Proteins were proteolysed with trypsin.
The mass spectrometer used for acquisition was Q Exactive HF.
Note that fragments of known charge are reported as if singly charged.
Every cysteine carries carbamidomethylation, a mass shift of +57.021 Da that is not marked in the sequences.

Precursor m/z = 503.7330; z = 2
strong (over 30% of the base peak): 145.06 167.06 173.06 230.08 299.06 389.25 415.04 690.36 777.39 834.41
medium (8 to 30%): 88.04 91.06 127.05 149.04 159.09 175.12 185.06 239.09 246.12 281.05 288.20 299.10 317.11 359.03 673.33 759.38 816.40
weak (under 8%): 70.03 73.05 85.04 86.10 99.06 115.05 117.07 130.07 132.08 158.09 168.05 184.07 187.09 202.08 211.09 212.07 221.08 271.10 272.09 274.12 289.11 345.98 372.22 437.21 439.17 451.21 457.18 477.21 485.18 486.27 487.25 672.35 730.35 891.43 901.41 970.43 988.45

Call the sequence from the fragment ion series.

Given a precursor m/z of 503.7330 and a charge of 2+, the neutral mass equals 1005.451 Da.

The y series is read from the C-terminus and starts from water plus a proton (19.018):
y1 175.12: +156.10 = R
y2 288.20: +113.08 = L/I
y3 389.25: +101.05 = T
y5 690.36: +301.11 = a gap consistent with D + W
y6 777.39: +87.03 = S
y7 834.41: +57.02 = G
y8 891.43: +57.02 = G
Intact peptide (MH+) less the final y ion: 115.03 = D

b series, N-terminal residue first, counted from a proton (1.007):
b2 173.06: +172.05 = a gap consistent with D + G
b3 230.08: +57.02 = G
b4 317.11: +87.03 = S

Sequence with mass gaps: DGGS{301.11}TLR. L stands for leucine or isoleucine, which have the same mass.

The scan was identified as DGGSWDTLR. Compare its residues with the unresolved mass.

The gap of 301.11 is WD, calculated 301.106.
Its calculated mass is 1005.452 Da, and the precursor gives 1005.451.

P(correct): 99%
Peaks accounted for:
imm(L/I) 86.10
a1 88.04
int. GG 115.05
a2 145.06
y1-17 158.09
imm(W) 159.09
b2 173.06
y1 175.12
a3 202.08
b3-18 212.07
b3 230.08
int. SW-28 246.12
int. SW 274.12
y2 288.20
a4 289.11
b4-18 299.10
b4 317.11
y3-17 372.22
y3 389.25
y8-18^2 437.21
b5-18 485.18
y4-18 486.27
y4-17 487.25
y5-18 672.35
y5-17 673.33
y5 690.36
y6-18 759.38
y6 777.39
y7-18 816.40
y7 834.41
y8 891.43